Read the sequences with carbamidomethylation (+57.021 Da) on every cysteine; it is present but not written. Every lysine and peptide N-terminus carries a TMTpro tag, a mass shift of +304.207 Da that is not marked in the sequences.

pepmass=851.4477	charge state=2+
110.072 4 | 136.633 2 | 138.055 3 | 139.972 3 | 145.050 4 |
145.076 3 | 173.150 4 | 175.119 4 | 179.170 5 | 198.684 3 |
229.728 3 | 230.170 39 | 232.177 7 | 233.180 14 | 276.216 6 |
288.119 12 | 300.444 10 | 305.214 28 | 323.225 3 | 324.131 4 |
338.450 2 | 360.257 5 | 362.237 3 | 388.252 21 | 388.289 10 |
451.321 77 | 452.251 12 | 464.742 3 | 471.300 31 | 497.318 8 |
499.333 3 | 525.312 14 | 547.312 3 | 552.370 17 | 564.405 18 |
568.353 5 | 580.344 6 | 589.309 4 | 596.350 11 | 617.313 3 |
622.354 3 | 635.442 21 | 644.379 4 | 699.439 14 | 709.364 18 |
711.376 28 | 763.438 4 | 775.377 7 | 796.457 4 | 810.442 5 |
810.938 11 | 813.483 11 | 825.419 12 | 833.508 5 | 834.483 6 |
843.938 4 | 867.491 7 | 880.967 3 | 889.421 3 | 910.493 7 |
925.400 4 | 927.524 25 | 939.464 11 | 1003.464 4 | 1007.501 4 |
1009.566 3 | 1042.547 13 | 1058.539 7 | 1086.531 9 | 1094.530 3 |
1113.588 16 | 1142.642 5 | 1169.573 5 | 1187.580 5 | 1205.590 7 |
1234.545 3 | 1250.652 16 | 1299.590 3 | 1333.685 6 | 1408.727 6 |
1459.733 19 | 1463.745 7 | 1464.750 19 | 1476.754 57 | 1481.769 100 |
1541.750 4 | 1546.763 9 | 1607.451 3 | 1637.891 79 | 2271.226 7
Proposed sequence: M[Oxidation]HADNNFTK
Est. probability: 99%
Not ruled out: nothing close
Elemental formula: C61[13C]14H118N16[15N]4O22S
Theoretical neutral mass: 1700.8801 Da
Precursor mass error: +0.4 ppm
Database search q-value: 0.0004
Residues whose order the peaks leave open: none
Peaks accounted for: y1 451.321 | b4-CH4SO 711.376 | whole tag 305.214 | y5 927.524 | y2 552.370 | y8 1250.652 | y7 1113.588 | b2-CH4SO 525.312 | y3 699.439 | y6 1042.547 | b5-CH4SO 825.419 | b1 452.251 | b6-CH4SO 939.464 | y4 813.483 | b3-CH4SO 596.350 | b7-CH4SO 1086.531 | y5-NH3 910.493 | b4 775.377 | b8-CH4SO 1187.580 | immonium H 110.072 | y4-NH3 796.457 | b6 1003.464 | b2 589.309 | int(HAD) 324.131 | b8-NH3 1234.545 | b5 889.421 | y8-NH3^2+ 617.313

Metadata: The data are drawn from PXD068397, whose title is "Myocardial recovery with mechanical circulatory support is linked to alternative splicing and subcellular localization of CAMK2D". Material from Homo sapiens was analysed. Heart tissue reduced/alkylated (TCEP, chloroacetamide), SP3 Lys-C/trypsin digestion, TiO2 then Fe-NTA phosphopeptide enrichment, TMTpro labelling, high-pH reversed-phase fractionation into 12 fractions, nanoLC C18 on Q Exactive HF-X, DDA top15 HCD. Proteins were cut into peptides with trypsin. Instrument used: Q Exactive HF-X. Peaks come from MaxQuant's processed lists, in which most multiply charged fragments are given as 1+.